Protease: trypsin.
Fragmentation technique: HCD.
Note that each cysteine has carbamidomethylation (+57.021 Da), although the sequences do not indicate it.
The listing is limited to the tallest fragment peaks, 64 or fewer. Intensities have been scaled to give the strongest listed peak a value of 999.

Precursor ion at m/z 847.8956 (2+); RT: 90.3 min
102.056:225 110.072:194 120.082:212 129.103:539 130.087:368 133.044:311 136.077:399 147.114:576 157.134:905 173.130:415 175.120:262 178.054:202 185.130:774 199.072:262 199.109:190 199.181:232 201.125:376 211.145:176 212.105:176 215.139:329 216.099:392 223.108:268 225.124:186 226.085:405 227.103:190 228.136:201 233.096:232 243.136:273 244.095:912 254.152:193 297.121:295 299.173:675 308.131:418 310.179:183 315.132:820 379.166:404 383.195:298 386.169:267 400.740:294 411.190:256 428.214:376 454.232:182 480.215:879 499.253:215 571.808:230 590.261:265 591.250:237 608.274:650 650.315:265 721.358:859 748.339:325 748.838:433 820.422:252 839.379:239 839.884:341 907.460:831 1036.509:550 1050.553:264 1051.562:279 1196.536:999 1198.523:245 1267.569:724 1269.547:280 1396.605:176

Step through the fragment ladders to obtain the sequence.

Precursor (2+) at m/z 847.8956: neutral mass 1693.777 Da.

From the C-terminus, the y series, with water plus one proton (19.018) as its origin:
y1 147.114: +128.096 = K
y? 608.274: +461.160 = a gap that this step does not resolve
y? 721.358: +113.084 = L/I
y? 820.422: +99.064 = V
y? 907.460: +87.038 = S
y? 1036.509: +129.049 = E
y? 1196.536: +160.027 = C(+57.02)
y? 1267.569: +71.033 = A
y? 1396.605: +129.036 = E
Beyond the last y ion, up to the whole peptide (MH+): 298.18 = a gap that this step does not resolve

b ions: N-terminus first, starting mass one proton (1.007):
b2 185.130: +184.123 = a gap (could be A + L/I, in either order)
b3 299.173: +114.043 = N
b4 428.214: +129.041 = E
b5 499.253: +71.039 = A

Together the steps give [184.123]NEACESVL[461.160]K, with each open stretch written as its mass. I and L are not distinguished.

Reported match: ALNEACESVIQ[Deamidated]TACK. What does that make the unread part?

- AL: calculated 184.121, observed 184.123
- Q[Deamidated]TAC[Carbamidomethyl]: calculated 461.158, observed 461.160
Peptide mass: 1693.765 Da (calculated).

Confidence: very strong
Peaks accounted for:
- y10, 1196.536
- NE internal, 244.095
- a2, 157.134
- y6, 721.358
- y8, 907.460
- NEA internal, 315.132
- b2, 185.130
- y11, 1267.569
- b3, 299.173
- y5, 608.274
- y1, 147.114
- y9, 1036.509
- y1-H2O, 129.103
- NE-H2O internal, 226.085
- NE-CO internal, 216.099
- b4, 428.214
- y1-NH3, 130.087
- precursor-NH3^2 M+1, 839.884
- IQ[Deamidated]-CO internal, 215.139
- C(cam) immonium, 133.044
- NEA-H2O internal, 297.121
- IQ[Deamidated] internal, 243.136
- y5-H2O, 590.261
- b4-NH3, 411.190
- y7, 820.422
- precursor-NH3^2, 839.379
- y5-NH3, 591.250
- E immonium, 102.056
- b5, 499.253
- LN internal, 228.136
- y8^2, 454.232
- y12, 1396.605